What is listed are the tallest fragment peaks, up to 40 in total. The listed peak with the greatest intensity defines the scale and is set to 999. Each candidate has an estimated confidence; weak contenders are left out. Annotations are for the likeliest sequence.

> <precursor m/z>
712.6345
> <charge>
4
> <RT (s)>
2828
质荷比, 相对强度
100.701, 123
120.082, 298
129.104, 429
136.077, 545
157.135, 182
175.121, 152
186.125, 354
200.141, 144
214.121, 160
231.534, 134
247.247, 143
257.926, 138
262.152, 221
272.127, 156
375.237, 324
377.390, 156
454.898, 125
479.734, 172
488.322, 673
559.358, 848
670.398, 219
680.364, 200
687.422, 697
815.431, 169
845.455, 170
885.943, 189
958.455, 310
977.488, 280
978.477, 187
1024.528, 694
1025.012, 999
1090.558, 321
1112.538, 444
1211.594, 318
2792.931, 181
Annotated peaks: 175.121 (y1 +R); 262.152 (y2 +S); 375.237 (y3 +L); 488.322 (y4 +L); 559.358 (y5 +A); 687.422 (y6 +Q); 272.127 (b3 +AAE); 977.488 (b9); 1090.558 (b10 +L); 1024.528 (b18 2+); 670.398 (y6-NH3); 200.141 (internal AK); 680.364 (internal PKPLDE); 120.082 (imm. F); 136.077 (imm. Y)
Best candidate: AAEAKPFDFLPKPLDEYDLQALLSR
Reliability: 0.90
Other possibilities: none close
Modified residues: none
Elemental formula: C132H203N31O39
Calculated monoisotopic mass: 2846.4854 Da
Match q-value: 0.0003
Precursor neutral mass: 2846.509 Da
Order not shown by the fragments: A1-E3, A4-F9, P11-D18

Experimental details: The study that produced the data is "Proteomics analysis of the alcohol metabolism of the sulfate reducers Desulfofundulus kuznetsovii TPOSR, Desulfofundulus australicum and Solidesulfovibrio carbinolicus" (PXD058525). Experimental condition: material: cells; genotype: wild type; treatment: electron donor: methanol; dose: 20 mM; medium: sulfate basal medium with cobalt and vitamin B12; time: mid-exponential phase. Enzyme used for proteolysis: trypsin. Which instrument and fragmentation? Orbitrap Exploris 480 and HCD.